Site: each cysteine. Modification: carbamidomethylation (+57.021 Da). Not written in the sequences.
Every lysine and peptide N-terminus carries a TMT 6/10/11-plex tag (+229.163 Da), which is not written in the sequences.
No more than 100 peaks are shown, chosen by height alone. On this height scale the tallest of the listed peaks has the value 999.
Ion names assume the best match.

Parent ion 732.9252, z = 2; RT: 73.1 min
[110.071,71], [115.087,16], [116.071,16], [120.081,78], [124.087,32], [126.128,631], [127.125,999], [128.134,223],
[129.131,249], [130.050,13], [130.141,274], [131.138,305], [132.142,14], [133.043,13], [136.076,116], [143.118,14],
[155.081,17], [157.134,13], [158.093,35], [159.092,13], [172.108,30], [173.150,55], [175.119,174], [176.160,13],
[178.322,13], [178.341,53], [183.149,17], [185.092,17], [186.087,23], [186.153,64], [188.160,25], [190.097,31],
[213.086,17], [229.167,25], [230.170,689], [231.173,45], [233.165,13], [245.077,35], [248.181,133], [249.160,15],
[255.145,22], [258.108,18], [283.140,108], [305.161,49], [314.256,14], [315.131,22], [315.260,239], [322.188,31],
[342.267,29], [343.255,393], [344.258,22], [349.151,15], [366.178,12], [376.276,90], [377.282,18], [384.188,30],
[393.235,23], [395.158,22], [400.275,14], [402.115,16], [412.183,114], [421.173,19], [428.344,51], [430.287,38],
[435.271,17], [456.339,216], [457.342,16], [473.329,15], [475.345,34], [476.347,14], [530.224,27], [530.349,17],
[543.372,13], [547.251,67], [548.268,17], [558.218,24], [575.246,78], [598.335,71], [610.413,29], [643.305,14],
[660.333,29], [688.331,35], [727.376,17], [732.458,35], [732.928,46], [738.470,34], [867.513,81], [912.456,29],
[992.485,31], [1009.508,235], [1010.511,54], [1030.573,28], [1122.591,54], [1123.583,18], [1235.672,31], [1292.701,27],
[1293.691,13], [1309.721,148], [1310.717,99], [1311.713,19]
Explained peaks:
175.12: y(1)
322.19: y(2)
435.27: y(3)
598.34: y(4)
727.38: y(5)
912.46: y(7)
1009.51: y(8)
1122.59: y(9)
343.26: b(1)
456.34: b(2)
610.41: b(4)
738.47: b(5)
867.51: b(6)
1030.57: b(7)
158.09: y(1)-NH3
305.16: y(2)-NH3
992.49: y(8)-NH3
315.26: a(1)
428.34: a(2)
732.93: p++
155.08: int PG
186.09: int GQ
258.11: int QE
283.14: int PGQ
315.13: int GQE
412.18: int PGQE
421.17: int QEY
575.25: int PGQEY
688.33: int PGQEYI
120.08: imm(F)
136.08: imm(Y)
230.17: whole tag
126.13: reporter ion
127.13: reporter ion
128.13: reporter ion
129.13: reporter ion
130.14: reporter ion
131.14: reporter ion
132.14: reporter ion isotope
231.17: whole tag isotope
344.26: b(1) isotope
457.34: b(2) isotope
1010.51: y(8) isotope
Potential peptides:
1) LIPGQEYIFR (firm, 99%)
Modified residues: only the fixed ones; Precursor mass error: +1.3 ppm; Share of listed intensity explained: 77%; From protein: Titin (TTN, Q8WZ42); Order taken from the database: none

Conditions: The sample material stems from Homo sapiens. The study screens proteins in lower extremity arteries from patients with type 2 diabetes and from non-diabetic controls to find therapeutic targets for diabetic vascular complications. Three diabetic and three control artery samples, obtained at amputation, were labelled with a 6-plex TMT and measured together in repeated injections. The sample: material: lower extremity artery. Protein digestion was performed with trypsin. Acquired on TripleTOF 5600 with HCD.